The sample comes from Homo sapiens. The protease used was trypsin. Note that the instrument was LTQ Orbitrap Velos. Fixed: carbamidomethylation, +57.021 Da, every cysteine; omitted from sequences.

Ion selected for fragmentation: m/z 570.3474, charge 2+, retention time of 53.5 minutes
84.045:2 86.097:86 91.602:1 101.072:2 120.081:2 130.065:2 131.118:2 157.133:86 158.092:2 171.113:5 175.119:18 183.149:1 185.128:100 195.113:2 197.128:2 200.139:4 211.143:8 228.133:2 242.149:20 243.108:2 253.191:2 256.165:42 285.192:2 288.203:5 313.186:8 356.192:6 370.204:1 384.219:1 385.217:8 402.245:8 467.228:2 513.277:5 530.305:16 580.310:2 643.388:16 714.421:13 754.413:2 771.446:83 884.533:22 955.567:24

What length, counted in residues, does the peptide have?
11 residues in total.

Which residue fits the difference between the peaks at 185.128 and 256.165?
It works out to 71.037, which fits alanine (A) (residue mass 71.037).

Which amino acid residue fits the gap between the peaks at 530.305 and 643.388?
Subtraction gives 113.083, which matches the residue mass of leucine or isoleucine (L/I) (113.084).

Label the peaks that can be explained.
y1: 175.119
y2: 288.203
y3: 402.245
y4: 530.305
y5: 643.388
y6: 714.421
y7: 771.446
y8: 884.533
y9: 955.567
b2: 185.128
b3: 256.165
y1-NH3: 158.092
y3-NH3: 385.217
y4-NH3: 513.277
y7-NH3: 754.413
a2: 157.133
LG internal: 171.113
NI-CO internal: 200.139
NI internal: 228.133
LQ internal: 242.149
QN internal: 243.108
ALQ internal: 313.186
LQN internal: 356.192
imm Q-NH3: 84.045
imm L/I: 86.097
imm Q: 101.072

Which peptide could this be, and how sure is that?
{"ALALGALQNIR": "firm"}

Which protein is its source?
Collagen alpha-1(XII) chain (COL12A1, Q99715), residues 2385 to 2395.